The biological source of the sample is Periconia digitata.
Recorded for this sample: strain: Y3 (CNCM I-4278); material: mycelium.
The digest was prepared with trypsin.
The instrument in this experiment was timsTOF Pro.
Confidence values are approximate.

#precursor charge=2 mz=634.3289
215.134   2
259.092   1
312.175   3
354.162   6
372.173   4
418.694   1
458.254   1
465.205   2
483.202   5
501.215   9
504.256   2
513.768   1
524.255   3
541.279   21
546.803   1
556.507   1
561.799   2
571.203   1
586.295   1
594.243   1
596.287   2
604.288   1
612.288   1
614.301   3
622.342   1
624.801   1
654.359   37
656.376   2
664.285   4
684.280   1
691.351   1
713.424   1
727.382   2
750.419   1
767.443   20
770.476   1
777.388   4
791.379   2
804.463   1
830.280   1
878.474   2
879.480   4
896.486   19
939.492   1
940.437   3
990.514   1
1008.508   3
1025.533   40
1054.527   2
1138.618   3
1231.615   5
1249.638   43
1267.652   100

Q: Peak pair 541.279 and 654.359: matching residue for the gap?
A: Gap of 113.080 observed, consistent with residue mass 113.084 for leucine or isoleucine (L/I).

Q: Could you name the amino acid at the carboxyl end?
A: Arginine, written R.

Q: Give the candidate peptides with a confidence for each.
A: EIEELLTQHR, probability 99%

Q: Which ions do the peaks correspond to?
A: a2 at 215.134, int EE at 259.092, y2 at 312.175, b3-H2O at 354.162, b3 at 372.173, b4-H2O at 483.202, b4 at 501.215, y8-H2O 2+ at 504.256, y4-NH3 at 524.255, y4 at 541.279, b5-H2O at 596.287, b5 at 614.301, y5 at 654.359, b6 at 727.382, y6-NH3 at 750.419, y6 at 767.443, y7-H2O at 878.474, y7 at 896.486, y8-NH3 at 1008.508, y8 at 1025.533, y9 at 1138.618, parent at 1267.652

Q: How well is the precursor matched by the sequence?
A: The mass error is -10.7 ppm, as the calculated m/z is 634.3357.

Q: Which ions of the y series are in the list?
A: y2, y4, y5, y6, y7, y8 and y9.

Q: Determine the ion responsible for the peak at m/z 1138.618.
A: The signal at m/z 1138.618 corresponds to y9, namely the last 9 residues (IEELLTQHR), charge 1+.